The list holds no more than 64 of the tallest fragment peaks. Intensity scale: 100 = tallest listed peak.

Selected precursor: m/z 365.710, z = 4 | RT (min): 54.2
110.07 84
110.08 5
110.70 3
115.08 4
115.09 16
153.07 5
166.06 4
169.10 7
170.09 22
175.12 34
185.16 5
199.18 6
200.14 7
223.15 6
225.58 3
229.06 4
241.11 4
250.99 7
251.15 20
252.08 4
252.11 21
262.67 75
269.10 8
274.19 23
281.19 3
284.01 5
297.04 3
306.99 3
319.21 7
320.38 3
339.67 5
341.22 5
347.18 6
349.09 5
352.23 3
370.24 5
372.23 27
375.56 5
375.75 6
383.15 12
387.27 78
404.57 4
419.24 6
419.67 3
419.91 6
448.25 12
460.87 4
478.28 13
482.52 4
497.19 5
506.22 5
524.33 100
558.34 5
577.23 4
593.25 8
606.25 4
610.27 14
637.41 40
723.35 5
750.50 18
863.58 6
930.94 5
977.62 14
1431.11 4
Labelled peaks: 175.12 = y1+ +R, 274.19 = y2+ +V, 387.27 = y3+ +L, 524.33 = y4+ +H, 262.67 = y4++, 637.41 = y5+ +I, 319.21 = y5++, 750.50 = y6+ +L, 375.75 = y6++, 863.58 = y7+ +L, 977.62 = y8+ +N, 372.23 = y9+++ +H, 370.24 = y3-NH3+, 223.15 = internal IH-CO, 241.11 = internal MH-CO, 251.15 = internal IH, 252.11 = internal HN, 269.10 = internal MH, 341.22 = internal NLL, 383.15 = internal MHN, 478.28 = internal HNLL, 110.07 = imm. H
Candidate: VN[Deamidated]MHNLLIHLVR (prob. 85%) or VNMHN[Deamidated]LLIHLVR (prob. 15%)
Explained intensity: 71%
Bond coverage: 9 of 11
Source protein: Coiled-coil domain-containing protein 183 (CCDC183, Q5T5S1)
Neutral mass: 1458.811 Da
Residues the ladder does not order: V1-M3

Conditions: Derived from Homo sapiens. Proteins were cut into peptides with trypsin. Fragmented using HCD.